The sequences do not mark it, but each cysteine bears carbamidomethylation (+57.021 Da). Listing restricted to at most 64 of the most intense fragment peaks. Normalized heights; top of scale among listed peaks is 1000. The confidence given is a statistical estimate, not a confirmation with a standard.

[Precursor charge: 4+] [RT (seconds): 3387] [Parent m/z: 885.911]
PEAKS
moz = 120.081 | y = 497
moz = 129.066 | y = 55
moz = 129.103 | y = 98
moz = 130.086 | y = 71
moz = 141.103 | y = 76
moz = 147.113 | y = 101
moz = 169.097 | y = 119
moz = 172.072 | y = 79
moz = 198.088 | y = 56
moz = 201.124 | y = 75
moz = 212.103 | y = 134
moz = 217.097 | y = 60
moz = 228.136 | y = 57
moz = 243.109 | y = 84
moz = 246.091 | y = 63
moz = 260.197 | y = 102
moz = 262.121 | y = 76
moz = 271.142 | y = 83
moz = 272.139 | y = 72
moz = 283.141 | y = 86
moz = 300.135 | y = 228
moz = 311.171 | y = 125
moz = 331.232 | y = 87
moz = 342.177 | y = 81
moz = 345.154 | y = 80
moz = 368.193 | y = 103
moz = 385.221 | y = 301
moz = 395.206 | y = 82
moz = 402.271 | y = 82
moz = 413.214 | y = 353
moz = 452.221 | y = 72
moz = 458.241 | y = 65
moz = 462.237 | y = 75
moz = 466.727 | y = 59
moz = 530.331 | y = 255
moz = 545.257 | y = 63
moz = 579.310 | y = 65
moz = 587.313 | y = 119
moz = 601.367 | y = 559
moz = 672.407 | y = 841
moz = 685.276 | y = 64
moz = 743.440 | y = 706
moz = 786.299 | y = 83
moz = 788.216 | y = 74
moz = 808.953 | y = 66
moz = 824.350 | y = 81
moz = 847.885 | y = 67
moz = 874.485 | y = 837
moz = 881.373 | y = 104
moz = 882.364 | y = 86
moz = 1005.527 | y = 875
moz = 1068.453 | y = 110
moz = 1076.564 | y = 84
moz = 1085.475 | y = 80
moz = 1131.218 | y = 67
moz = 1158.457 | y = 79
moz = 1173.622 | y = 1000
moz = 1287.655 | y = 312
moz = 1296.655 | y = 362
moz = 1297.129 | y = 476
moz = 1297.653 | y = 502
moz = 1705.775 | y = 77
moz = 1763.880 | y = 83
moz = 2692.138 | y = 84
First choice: GGGAGLGNNQGSNMGGGMNFGAFSINPAMMAAAQAALQ
Estimated confidence: 60%
Alternatives: -
Neutral mass: 3539.615 Da
Marked peaks: 120.081 imm F, 413.214 b6, 385.221 a6, 300.135 b5, 243.109 b4, 395.206 b6-H2O, 172.072 b3, 452.221 b7-H2O, 129.066 y1-H2O

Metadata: The sample comes from Homo sapiens. Method used for fragmentation: HCD.